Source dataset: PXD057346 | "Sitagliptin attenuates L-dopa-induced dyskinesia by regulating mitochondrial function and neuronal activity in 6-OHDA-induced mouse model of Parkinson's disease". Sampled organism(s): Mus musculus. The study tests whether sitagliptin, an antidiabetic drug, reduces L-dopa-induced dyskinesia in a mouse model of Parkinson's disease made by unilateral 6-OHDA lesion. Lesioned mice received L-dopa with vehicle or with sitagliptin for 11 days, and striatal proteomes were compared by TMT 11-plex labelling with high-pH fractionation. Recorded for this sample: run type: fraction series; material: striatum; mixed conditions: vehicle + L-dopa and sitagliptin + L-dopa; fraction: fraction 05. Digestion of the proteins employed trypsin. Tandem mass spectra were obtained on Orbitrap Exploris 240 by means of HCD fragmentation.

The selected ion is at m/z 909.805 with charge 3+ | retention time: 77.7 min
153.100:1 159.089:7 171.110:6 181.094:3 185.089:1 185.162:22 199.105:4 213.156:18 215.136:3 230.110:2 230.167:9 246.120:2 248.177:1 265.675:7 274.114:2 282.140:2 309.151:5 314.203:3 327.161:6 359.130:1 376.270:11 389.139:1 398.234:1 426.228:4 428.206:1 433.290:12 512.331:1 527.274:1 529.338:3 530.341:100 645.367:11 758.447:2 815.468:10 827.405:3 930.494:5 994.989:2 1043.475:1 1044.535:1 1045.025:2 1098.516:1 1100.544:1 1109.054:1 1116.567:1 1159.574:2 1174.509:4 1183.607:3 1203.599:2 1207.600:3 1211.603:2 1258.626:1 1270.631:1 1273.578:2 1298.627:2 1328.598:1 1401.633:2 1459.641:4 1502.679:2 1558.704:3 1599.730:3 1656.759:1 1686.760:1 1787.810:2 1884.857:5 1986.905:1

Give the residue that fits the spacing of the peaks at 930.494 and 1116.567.
The residue mass of tryptophan (W) is 186.079, which matches the gap of 186.073.

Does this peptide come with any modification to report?
Yes. To be listed: a TMT 6/10/11-plex tag on K23.

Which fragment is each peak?
376.27 [y1 +K(tmt)], 433.29 [y2 +G], 530.34 [y3 +P], 265.68 [y3++], 645.37 [y4 +D], 758.45 [y5 +L], 815.47 [y6 +G], 930.49 [y7 +D], 1116.57 [y8 +W], 1203.60 [y9 +S], 994.99 [y16++], 1207.60 [y20++], 213.16 [b2 +VL], 314.20 [b3 +T], 512.33 [y3-H2O], 185.16 [a2], 171.11 [int(GL)], 181.09 [int(TP-H2O)], 185.09 [int(PS)], 199.11 [int(TP)], 215.14 [int(LT)], 230.11 [int(TQ)], 246.12 [int(SW-CO)], 274.11 [int(SW)], 309.15 [int(PTQ-H2O)], 327.16 [int(PTQ)], 359.13 [int(WDG)], 389.14 [int(SWD)], 426.23 [int(PTQV)], 428.21 [int(TPTQ)], 159.09 [W immonium], 230.17 [cleaved tag]

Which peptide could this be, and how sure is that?
VLTPTQVMNRPSSISWDGLDPGK(tmt) - very high, 99%